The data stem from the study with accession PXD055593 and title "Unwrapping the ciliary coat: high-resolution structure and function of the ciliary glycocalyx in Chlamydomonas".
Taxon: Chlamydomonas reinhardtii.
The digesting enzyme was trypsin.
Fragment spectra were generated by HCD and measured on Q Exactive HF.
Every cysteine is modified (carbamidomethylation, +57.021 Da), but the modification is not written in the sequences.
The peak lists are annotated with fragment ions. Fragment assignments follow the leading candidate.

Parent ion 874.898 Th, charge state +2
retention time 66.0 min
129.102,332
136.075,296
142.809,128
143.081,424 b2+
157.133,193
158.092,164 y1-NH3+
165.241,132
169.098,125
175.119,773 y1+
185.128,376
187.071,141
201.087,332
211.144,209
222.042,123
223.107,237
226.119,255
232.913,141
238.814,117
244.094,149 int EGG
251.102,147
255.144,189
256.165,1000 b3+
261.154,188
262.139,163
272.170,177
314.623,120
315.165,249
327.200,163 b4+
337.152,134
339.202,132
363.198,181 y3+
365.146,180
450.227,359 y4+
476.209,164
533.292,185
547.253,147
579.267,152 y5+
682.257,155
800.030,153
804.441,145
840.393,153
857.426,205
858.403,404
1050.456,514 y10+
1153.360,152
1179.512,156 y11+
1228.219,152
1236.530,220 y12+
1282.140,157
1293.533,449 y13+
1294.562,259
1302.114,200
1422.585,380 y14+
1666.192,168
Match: AALAEGGEGGGNWESSTR
Assignment confidence: almost certain, 99%
Molecular formula: C71H109N23O29; Monoisotopic mass: 1747.7762 Da; Intensity explained: 40%; Bond coverage: 11 of 17; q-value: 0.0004; Species: Chlamydomonas reinhardtii; Measured neutral mass: 1747.781 Da